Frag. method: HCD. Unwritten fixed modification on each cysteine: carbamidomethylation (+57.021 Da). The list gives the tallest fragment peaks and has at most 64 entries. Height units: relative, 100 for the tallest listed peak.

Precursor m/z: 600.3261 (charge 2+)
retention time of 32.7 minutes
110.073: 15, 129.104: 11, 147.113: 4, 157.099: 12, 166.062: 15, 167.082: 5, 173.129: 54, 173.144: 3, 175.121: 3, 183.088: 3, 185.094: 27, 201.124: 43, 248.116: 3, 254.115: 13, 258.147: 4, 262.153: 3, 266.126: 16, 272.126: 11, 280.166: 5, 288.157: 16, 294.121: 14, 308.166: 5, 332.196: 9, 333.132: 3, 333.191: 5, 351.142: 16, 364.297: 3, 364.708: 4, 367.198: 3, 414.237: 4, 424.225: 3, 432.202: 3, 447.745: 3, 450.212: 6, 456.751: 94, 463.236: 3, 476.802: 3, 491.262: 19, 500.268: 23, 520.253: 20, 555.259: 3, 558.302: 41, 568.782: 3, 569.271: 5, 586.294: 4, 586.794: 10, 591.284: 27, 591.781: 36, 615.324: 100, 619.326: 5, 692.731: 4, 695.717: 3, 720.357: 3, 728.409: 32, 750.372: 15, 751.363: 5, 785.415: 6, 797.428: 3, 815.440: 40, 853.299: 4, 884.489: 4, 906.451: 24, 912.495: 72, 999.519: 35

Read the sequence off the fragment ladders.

With m/z 600.3261 and charge 2+, the precursor has a neutral mass of 1198.638 Da.

The y-ion series, read from the C-terminus, with a start of 19.018 (water plus a proton):
y1 175.121: +156.103 = R
y2 262.153: +87.032 = S
y3 333.191: +71.038 = A
y5 558.302: +225.111 = a gap that fits P + Q (order open)
y6 615.324: +57.022 = G
y7 728.409: +113.085 = L/I
y8 815.440: +87.031 = S
y9 912.495: +97.055 = P
y10 999.519: +87.024 = S
Whole peptide (MH+) minus the last y ion: 200.13 = a gap that fits L/I + S, or T + V (order open)

b-ion series, N-terminus onward, starting at 1.007 (a proton):
b2 201.124: +200.117 = a gap that fits L/I + S, or T + V (order open)
b3 288.157: +87.033 = S

So far the sequence reads <200.117>SPSLG<225.111>ASR, with masses in place of the unread parts. Any L could be I.

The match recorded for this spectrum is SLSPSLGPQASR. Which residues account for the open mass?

200.117 Da is SL, whose residues add up to 200.116.
225.111 Da is PQ, whose residues add up to 225.111.
Its calculated mass is 1198.631 Da, and the precursor gives 1198.638.

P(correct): 99%
Fragment assignments: internal SP-CO 157.099 | internal SP-H2O 167.082 | a2 173.129 | y1 175.121 | internal SP 185.094 | b2 201.124 | internal SPS-H2O 254.115 | internal SLG 258.147 | y2 262.153 | internal SPS 272.126 | b3 288.157 | y6²⁺ 308.166 | y3 333.191 | y7²⁺ 364.708 | b4-H2O 367.198 | y9-H2O²⁺ 447.745 | y9²⁺ 456.751 | y10-H2O²⁺ 491.262 | y10²⁺ 500.268 | y5 558.302 | y6 615.324 | y7 728.409 | y8-H2O 797.428 | y8 815.440 | y9 912.495 | y10 999.519